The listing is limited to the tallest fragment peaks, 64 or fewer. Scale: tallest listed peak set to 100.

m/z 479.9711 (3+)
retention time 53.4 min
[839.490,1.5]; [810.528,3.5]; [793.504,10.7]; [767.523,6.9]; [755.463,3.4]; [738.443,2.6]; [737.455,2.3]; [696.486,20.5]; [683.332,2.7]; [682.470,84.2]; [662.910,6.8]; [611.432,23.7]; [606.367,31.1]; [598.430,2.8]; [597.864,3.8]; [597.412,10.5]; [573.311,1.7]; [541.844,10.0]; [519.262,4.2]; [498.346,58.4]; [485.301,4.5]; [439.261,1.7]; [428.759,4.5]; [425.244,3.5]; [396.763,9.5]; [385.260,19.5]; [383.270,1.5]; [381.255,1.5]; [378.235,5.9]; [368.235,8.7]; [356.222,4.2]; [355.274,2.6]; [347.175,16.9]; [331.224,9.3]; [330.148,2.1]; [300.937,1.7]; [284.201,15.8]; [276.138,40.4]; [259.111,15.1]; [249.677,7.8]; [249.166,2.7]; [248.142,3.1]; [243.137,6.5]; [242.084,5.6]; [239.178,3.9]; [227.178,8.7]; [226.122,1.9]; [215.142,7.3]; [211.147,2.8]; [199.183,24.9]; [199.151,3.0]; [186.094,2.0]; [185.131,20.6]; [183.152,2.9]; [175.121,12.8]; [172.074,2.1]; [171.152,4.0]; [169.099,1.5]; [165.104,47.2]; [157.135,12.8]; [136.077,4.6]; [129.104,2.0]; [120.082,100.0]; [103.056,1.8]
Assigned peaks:
ion	m/z
y1	175.121
a2	199.183
b2	227.178
y2	331.224
b3	356.222
y6^2	378.235
y7^2	428.759
y8^2	485.301
y9^2	541.844
y10^2	606.367
y11^2	662.910
y6-18	737.455
y6	755.463
y7-17	839.490
Best candidate: IIELITPIVDRR
Chance of being right: 99%
PTMs: none | Chemical formula: C65H116N18O18 | Monoisotopic mass: 1436.8715 Da | Error: +13.9 ppm | Explained intensity: 17% | Backbone bonds with an ion: 8 of 11 | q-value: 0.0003 | Order taken from the database: P7-D10

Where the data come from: Recorded for this sample: material: bacterial cells; medium: meat simulation medium; time: exponential growth phase. Protease for the digest: trypsin. The instrument in this experiment was Q Exactive HF-X; ions were fragmented by HCD.